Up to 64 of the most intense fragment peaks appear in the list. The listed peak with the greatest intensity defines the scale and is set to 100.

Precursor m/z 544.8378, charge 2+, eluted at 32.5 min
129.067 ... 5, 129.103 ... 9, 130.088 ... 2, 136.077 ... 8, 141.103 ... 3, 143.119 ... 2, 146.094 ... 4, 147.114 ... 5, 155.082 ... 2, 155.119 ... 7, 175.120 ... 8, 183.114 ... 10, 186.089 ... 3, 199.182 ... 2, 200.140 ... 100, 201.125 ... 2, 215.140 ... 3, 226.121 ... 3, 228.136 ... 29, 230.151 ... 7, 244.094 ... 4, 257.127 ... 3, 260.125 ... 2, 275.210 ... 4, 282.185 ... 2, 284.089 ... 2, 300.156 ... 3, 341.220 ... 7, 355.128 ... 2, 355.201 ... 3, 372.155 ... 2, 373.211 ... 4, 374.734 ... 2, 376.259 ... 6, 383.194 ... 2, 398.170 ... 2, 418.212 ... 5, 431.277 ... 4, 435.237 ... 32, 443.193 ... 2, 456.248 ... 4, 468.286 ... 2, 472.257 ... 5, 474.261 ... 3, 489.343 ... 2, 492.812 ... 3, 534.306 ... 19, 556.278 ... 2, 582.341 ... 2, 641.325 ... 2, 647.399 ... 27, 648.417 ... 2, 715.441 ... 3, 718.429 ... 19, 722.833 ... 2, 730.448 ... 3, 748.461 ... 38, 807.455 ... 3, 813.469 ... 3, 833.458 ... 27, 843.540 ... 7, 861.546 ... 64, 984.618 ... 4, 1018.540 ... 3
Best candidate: NILTGTLTKK
Match probability: 0.99
Elemental formula: C48H89N13O15 | Calculated mass: 1087.6601 Da | Error: +0.9 ppm | Explained intensity: 54% | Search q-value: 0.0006 | Measured neutral mass: 1087.661 Da
Marked peaks: 200.140 = a2; 861.546 = y8; 748.461 = y7; 228.136 = b2; 129.103 = y1-18; 843.540 = y8-18; 341.220 = b3; 230.151 = int TK; 376.259 = y3; 147.114 = y1; 275.210 = y2; 431.277 = y8(2+); 373.211 = int LTGT; 215.140 = int LT; 730.448 = y7-18; 130.088 = y1-17; 374.734 = y7(2+); 260.125 = int TGT; 489.343 = y4

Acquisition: Proteolytic enzyme: trypsin. Tandem mass spectra were obtained on Orbitrap Exploris 480 by means of HCD fragmentation.